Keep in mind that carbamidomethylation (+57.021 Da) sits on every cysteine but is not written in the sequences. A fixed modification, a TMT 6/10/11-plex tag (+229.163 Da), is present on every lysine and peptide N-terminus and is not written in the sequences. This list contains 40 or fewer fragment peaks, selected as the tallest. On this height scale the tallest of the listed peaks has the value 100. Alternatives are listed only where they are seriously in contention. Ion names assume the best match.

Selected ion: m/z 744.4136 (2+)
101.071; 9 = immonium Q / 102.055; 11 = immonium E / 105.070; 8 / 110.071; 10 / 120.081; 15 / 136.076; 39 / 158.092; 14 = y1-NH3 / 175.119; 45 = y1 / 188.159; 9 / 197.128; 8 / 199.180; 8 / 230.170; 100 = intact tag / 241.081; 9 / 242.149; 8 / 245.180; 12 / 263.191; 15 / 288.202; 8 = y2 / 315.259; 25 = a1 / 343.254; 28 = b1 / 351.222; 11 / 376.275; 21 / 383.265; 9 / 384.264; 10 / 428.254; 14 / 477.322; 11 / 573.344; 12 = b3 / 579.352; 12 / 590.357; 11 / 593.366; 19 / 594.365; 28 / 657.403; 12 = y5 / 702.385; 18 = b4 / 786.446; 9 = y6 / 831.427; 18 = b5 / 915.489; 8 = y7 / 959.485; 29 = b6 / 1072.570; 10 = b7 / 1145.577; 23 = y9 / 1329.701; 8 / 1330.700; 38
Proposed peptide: ITEEEQLQLR [high]
Mods: only the fixed ones | Calculated mass: 1486.8194 Da | Error: -4.5 ppm | Bonds covered: 8 of 9 | Taxon: Mus musculus | Measured neutral mass: 1486.813 Da

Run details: Organism(s): Mus musculus. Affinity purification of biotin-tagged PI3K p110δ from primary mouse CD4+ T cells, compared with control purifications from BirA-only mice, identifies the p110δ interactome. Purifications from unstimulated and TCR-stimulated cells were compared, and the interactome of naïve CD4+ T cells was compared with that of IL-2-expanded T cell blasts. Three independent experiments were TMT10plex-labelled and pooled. Recorded for this sample: material: CD4+ T cell blasts; extract: streptavidin affinity purification; mixed: p110δ-AviTag vs control pull-down, unstimulated vs TCR-stimulated. The protease used was trypsin. Spectra from Q Exactive Plus, fragmentation method HCD.